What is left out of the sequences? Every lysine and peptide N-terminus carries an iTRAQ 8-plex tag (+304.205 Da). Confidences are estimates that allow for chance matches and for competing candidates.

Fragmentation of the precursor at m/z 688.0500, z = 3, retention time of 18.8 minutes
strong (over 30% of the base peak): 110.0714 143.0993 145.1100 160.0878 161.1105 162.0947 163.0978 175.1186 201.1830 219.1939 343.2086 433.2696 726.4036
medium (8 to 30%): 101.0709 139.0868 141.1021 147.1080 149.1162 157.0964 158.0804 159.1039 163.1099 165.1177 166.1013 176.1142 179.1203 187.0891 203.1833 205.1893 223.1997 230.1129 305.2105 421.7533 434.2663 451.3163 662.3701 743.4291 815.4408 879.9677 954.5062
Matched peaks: 175.1186 y1, 343.2086 y3, 743.4291 y6, 421.7533 y7^2, 815.4408 y14^2, 433.2696 b1, 662.3701 b3, 726.4036 y6-17, 954.5062 y8-17, 101.0709 imm(Q), 305.2105 tag ion
Best hit: QTQTQTVEVPFRPAR (0.90)
Formula: C83[13C]7H148N27[15N]O27; Intensity explained: 32%; Bond coverage: 6 of 14; Protein: Cytoplasmic aconitate hydratase (A0A3Q1G6C3); Residues: 72-86; Protein's organism: Acanthochromis polyacanthus; Residues whose order the peaks leave open: T2-Q3, T4-E8, P10-R12, P13-A14

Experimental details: Sample source (organism): Acanthochromis polyacanthus. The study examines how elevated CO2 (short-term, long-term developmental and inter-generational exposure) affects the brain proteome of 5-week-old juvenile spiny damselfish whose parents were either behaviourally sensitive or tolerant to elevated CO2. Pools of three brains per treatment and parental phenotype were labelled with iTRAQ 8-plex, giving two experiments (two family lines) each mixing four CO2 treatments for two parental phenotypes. Sample details: material: whole brain; time: juvenile, 5 weeks old; extract: protein, tryptic peptides, SCX fractionated; mixed channels: control and elevated CO2 (short-term, long-term, inter-generational) for sensitive and tolerant parental phenotypes. Protease: trypsin. The spectra were recorded on Q Exactive HF.